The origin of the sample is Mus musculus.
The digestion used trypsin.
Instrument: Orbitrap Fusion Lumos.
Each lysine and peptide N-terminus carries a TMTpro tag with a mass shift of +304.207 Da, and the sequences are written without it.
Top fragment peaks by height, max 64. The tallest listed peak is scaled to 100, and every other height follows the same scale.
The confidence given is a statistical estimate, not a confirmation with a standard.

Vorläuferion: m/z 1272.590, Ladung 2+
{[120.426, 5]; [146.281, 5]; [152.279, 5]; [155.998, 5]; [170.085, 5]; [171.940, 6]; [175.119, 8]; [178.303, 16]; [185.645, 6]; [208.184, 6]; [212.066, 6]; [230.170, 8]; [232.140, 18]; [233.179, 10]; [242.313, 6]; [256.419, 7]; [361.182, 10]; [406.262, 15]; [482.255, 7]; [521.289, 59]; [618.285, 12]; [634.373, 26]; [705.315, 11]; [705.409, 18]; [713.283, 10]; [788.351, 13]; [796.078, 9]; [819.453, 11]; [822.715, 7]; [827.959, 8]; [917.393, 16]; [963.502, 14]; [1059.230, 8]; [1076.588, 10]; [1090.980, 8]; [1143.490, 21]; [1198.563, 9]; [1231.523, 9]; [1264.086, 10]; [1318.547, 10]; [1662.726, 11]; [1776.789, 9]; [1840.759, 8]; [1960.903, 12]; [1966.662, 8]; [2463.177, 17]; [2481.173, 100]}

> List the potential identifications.
TDLANGSLSSSPEEM[Oxidation]SGAEEGR, probability 0.99

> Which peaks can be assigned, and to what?
175.119 is y1+, 232.140 is y2+, 361.182 is y3+, 406.262 is b1+, 521.289 is b2+, 618.285 is y6+, 634.373 is b3+, 705.315 is y7+, 705.409 is b4+, 788.351 is y8-CH4SO+, 819.453 is b5+, 917.393 is y9-CH4SO+, 963.502 is b7+, 1076.588 is b8+, 1143.490 is y11-CH4SO+

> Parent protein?
DDB1- and CUL4-associated factor 8 (Dcaf8, Q8N7N5), residues 13 to 34.